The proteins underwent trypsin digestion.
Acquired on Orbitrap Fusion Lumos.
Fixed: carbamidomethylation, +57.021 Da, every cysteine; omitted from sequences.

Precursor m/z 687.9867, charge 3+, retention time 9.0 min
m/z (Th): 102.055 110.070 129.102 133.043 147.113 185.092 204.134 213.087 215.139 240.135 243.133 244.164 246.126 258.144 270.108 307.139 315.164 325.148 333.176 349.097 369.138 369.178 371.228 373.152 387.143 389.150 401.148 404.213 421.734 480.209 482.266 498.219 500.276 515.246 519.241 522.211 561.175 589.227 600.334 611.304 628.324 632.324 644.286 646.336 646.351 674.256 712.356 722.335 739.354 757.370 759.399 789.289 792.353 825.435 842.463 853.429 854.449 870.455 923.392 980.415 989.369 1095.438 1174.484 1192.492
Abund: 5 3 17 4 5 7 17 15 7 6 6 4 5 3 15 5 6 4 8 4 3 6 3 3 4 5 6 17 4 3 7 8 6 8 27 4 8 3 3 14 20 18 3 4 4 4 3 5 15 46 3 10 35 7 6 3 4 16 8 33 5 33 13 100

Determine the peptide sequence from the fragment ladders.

Taking the precursor at m/z 687.9867 with its charge of 3+, we get a neutral mass of 2060.938 Da.

y series, read from the C-terminus, starting from water plus a proton (19.018):
y1 147.113: +128.095 = K
y2 204.134: +57.021 = G
y3 333.176: +129.042 = E
y4 404.213: +71.037 = A
y5 519.241: +115.028 = D
y6 632.324: +113.083 = L/I
y7 792.353: +160.029 = C(+57.02)
y8 923.392: +131.039 = M
y9 980.415: +57.023 = G
y10 1095.438: +115.023 = D
y11 1192.492: +97.054 = P
From the final y ion to the full peptide (MH+): 869.45 = an unassigned stretch

From the N-terminus, the b series, with one proton (1.007) as its origin:
b2 243.133: +242.126 = tentatively E + L/I, or K + N, order unknown
b3 371.228: +128.095 = K
b? 757.370: +386.142 = an unassigned stretch
b? 870.455: +113.085 = L/I

The steps fix [gap 242.126]K[gap 386.142]LPDGMCLDAEGK, where a mass stands for residues that they leave open. L stands for leucine or isoleucine, which have the same mass.

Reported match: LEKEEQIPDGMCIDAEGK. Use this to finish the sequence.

LE weighs 242.127, for the gap of 242.126.
EEQ weighs 386.144, for the gap of 386.142.
The whole peptide comes to 2060.939 Da, against 2060.938 measured.

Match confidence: 0.98
Peak identities: y(1) (147.113) | y(2) (204.134) | y(3) (333.176) | y(4) (404.213) | y(5) (519.241) | y(6) (632.324) | y(7) (792.353) | y(8) (923.392) | y(9) (980.415) | y(10) (1095.438) | y(11) (1192.492) | b(2) (243.133) | b(3) (371.228) | b(6) (757.370) | b(7) (870.455) | y(1)-H2O (129.102) | y(3)-H2O (315.164) | y(11)-H2O (1174.484) | y(12)-H2O 2+ (644.286) | b(5)-H2O (611.304) | b(6)-H2O (739.354) | b(7)-NH3 (853.429) | a(2) (215.139) | a(7) (842.463) | int PD-CO (185.092) | int PD (213.087) | int EK-H2O (240.135) | int EK (258.144) | int PDG (270.108) | int GMC (349.097) | int CID (389.150) | int PDGM (401.148) | int KEEQ (515.246) | int PDGMC (561.175) | imm(E) (102.055) | imm(C(cam)) (133.043)